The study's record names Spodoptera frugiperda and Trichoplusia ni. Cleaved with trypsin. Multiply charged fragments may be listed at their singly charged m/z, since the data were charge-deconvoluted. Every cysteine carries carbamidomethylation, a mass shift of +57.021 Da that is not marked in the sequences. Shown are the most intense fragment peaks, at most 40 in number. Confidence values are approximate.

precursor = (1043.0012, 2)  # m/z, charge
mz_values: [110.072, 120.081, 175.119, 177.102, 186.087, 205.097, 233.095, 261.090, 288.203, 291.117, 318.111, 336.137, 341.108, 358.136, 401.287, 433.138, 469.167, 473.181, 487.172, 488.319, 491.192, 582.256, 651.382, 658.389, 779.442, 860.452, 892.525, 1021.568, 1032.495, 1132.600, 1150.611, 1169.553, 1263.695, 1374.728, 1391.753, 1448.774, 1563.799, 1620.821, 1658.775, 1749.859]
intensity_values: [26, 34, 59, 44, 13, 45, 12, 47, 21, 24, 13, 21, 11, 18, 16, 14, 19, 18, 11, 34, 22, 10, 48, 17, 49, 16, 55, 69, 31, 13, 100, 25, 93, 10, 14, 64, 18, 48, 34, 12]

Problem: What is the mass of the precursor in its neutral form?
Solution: 2083.988 Da, found by subtracting 1.00728 from the m/z and multiplying the difference by 2.

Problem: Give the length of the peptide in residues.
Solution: Peptide length = 18 residues.

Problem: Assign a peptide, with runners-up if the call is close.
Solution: GFMEGDGQLEELQYSLLR (very strong)

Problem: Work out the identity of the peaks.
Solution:
imm(F): 120.081
y1: 175.119
a2: 177.102
internal-GQ: 186.087
b2: 205.097
internal-ME-CO: 233.095
internal-ME: 261.090
y2: 288.203
internal-MEG: 318.111
b3: 336.137
internal-GDGQ: 358.136
y3: 401.287
internal-MEGD: 433.138
y4: 488.319
y5: 651.382
y6: 779.442
y7: 892.525
y8: 1021.568
y9-H2O: 1132.600
y9: 1150.611
y10: 1263.695
y11-NH3: 1374.728
y11: 1391.753
y12: 1448.774
y13: 1563.799
y14: 1620.821
y15: 1749.859

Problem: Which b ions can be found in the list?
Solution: b2 and b3.

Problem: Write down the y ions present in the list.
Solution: y1, y2, y3, y4, y5, y6, y7, y8, y9, y10, y11, y12, y13, y14 and y15.